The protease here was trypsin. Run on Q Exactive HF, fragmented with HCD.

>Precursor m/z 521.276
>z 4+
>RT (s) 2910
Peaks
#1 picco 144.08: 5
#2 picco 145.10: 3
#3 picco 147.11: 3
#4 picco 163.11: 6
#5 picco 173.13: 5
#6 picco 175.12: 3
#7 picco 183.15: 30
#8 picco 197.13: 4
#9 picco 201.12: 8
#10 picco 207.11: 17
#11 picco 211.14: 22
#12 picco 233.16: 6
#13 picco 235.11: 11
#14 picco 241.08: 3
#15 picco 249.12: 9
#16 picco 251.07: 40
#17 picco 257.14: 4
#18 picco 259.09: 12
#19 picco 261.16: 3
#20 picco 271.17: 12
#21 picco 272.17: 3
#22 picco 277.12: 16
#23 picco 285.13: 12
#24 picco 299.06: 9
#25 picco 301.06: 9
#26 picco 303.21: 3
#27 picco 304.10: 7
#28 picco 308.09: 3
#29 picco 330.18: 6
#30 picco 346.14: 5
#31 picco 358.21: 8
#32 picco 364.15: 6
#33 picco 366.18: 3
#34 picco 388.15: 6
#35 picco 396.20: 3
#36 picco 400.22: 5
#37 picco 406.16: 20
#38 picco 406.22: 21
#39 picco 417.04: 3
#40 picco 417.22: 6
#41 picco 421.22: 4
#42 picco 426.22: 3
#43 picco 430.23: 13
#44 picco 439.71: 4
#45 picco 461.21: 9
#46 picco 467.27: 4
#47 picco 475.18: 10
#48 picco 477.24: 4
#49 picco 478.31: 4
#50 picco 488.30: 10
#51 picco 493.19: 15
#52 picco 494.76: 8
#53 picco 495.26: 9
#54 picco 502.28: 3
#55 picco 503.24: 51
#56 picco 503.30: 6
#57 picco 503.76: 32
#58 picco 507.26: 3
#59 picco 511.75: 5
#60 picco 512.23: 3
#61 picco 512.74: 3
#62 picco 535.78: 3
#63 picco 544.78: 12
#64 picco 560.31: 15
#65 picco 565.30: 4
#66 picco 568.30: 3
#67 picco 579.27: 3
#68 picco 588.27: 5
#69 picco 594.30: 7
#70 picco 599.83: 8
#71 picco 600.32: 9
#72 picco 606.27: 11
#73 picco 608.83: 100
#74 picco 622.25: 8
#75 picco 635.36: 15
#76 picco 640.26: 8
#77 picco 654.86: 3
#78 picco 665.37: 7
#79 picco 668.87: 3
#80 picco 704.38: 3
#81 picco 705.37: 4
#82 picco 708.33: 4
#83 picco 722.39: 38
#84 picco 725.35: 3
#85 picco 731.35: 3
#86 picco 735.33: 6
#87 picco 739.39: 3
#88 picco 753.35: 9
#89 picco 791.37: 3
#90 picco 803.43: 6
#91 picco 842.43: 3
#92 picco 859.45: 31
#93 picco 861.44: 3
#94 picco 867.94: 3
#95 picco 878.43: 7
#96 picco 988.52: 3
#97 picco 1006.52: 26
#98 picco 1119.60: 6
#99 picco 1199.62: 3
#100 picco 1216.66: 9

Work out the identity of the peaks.
m/z 147.11: y1 +K
m/z 303.21: y2 +R
m/z 488.30: y4 +GQ
m/z 635.36: y5 +F
m/z 722.39: y6 +S
m/z 859.45: y7 +H
m/z 430.23: y7^2+
m/z 1006.52: y8 +F
m/z 503.76: y8^2+
m/z 1119.60: y9 +I
m/z 560.31: y9^2+
m/z 1216.66: y10 +P
m/z 608.83: y10^2+
m/z 406.22: y10^3+
m/z 665.37: y11^2+ +L
m/z 803.43: y13^2+ +EF
m/z 867.94: y14^2+ +E
m/z 201.12: b2 +IS
m/z 477.24: b4 +FE
m/z 606.27: b5 +E
m/z 753.35: b6 +F
m/z 704.38: y6-18
m/z 705.37: y6-17
m/z 842.43: y7-17
m/z 421.22: y7-18^2+
m/z 988.52: y8-18
m/z 494.76: y8-18^2+
m/z 1199.62: y10-17
m/z 599.83: y10-18^2+
m/z 600.32: y10-17^2+
m/z 330.18: b3-18
m/z 588.27: b5-18
m/z 735.33: b6-18
m/z 173.13: a2
m/z 725.35: a6
m/z 183.15: int(LP-28)
m/z 207.11: int(SF-28)
m/z 211.14: int(LP)
m/z 233.16: int(FL-28)
m/z 235.11: int(SF)
m/z 241.08: int(EE-18)
m/z 249.12: int(FE-28)
m/z 257.14: int(FH-28)
m/z 259.09: int(EE)
m/z 261.16: int(FL)
m/z 277.12: int(FE)
m/z 285.13: int(FH)
m/z 346.14: int(SFE-18)
m/z 358.21: int(FLP)
m/z 364.15: int(SFE)
m/z 388.15: int(FEE-18)
m/z 406.16: int(FEE)
m/z 493.19: int(SFEE)
m/z 495.26: y8-18^2+ iso1

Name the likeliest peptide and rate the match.
ISFEEFLPIFHSFGQRK (99%)

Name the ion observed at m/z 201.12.
The ion at m/z 201.12 is b2, corresponding to the first 2 residues (IS), charge 1+.